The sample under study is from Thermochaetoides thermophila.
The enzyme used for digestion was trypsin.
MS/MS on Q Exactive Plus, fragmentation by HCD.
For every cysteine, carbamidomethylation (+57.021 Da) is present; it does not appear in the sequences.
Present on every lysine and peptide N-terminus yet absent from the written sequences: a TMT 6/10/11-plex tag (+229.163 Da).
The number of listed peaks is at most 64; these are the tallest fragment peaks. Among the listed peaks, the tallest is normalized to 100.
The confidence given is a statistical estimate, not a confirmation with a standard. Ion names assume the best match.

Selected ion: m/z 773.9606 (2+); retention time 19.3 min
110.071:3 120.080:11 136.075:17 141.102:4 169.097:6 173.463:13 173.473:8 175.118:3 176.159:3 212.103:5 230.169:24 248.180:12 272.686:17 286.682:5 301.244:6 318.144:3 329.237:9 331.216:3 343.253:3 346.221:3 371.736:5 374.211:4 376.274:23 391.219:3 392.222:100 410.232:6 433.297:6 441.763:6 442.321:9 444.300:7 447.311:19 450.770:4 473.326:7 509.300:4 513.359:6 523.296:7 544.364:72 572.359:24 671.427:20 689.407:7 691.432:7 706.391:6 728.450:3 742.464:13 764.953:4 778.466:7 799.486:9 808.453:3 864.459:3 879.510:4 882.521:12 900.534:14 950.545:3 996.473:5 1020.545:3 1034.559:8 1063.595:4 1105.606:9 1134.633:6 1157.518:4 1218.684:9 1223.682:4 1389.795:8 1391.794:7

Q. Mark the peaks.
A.
y1 +K	376.27
y2 +G	433.30
y5 +SGE	706.39
y9	1034.56
y10 +A	1105.61
y11 +L	1218.68
b1 +V	329.24
b2 +L	442.32
b3 +A	513.36
b6 +GGT	728.45
a1	301.24
precursor-H2O²⁺	764.95
tag ion	230.17

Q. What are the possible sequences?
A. VLAGGTLSGEGK 99%

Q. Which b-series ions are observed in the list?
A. b1, b2, b3 and b6.